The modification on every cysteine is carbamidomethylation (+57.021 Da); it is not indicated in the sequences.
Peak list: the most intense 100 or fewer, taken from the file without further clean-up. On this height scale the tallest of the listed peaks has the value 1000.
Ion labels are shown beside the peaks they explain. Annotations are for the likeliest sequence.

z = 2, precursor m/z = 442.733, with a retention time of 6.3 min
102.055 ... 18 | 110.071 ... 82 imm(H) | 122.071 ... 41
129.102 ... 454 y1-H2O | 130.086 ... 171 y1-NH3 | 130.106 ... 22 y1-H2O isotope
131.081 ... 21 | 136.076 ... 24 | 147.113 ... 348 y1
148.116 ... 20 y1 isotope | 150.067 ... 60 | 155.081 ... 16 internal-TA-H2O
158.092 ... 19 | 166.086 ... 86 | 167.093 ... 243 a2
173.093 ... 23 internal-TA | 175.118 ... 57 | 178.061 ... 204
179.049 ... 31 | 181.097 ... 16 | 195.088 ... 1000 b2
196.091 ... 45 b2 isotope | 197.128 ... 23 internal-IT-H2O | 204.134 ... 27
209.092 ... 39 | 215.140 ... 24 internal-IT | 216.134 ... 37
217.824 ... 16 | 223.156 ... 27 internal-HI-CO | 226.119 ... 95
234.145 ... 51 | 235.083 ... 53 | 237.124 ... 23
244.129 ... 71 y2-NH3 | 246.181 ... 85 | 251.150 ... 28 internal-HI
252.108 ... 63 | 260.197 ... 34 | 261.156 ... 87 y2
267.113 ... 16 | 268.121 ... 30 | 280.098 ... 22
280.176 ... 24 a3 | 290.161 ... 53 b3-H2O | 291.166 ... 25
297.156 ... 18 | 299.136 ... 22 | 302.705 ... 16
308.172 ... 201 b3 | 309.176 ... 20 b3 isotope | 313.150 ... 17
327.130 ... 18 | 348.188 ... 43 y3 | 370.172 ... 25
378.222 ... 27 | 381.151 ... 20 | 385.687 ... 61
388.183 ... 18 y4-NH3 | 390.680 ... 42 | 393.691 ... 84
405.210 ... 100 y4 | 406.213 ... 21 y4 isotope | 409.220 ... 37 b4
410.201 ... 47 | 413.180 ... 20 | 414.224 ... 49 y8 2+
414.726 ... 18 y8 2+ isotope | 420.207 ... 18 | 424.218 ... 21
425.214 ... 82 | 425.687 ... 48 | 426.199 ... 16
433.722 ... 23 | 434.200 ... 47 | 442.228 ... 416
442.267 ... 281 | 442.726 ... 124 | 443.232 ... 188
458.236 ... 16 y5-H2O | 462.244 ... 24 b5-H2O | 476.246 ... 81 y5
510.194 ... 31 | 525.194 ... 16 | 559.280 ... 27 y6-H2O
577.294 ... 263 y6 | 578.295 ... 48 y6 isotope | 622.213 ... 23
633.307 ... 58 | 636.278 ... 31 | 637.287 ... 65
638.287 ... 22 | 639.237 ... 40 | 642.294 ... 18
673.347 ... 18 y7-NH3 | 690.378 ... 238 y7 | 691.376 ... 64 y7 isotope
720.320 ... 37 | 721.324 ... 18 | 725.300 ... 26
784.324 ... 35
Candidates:
1. GHITAGSNK, 0.99
Modifications: none
Backbone bonds with an ion: 8 of 8
Precursor neutral mass: 883.451 Da

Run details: Species in the dataset: Homo sapiens and Mus musculus. Recorded for this sample: material: pancreatic islets. Proteolytic enzyme: trypsin. Fragment spectra were generated by HCD and measured on Q Exactive.